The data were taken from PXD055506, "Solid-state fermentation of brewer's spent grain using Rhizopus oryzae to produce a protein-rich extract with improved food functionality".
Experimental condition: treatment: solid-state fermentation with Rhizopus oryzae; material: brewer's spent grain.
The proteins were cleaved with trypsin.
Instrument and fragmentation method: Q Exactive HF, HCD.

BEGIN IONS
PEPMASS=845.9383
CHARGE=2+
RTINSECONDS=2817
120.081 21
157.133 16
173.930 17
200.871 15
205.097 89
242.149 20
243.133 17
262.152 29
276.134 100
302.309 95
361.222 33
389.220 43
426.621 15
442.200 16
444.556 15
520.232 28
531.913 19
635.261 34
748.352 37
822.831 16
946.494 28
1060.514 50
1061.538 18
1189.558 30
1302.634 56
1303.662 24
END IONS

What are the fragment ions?
262.15,y2
520.23,y4
635.26,y5
748.35,y6
946.49,y8
1060.51,y9
1189.56,y10
1302.63,y11
205.10,b2
276.13,b3
389.22,b4
361.22,a4
242.15,int GAI
243.13,int LE
120.08,imm(F)

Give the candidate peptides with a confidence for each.
* FGAILENVVLDEESR - near certain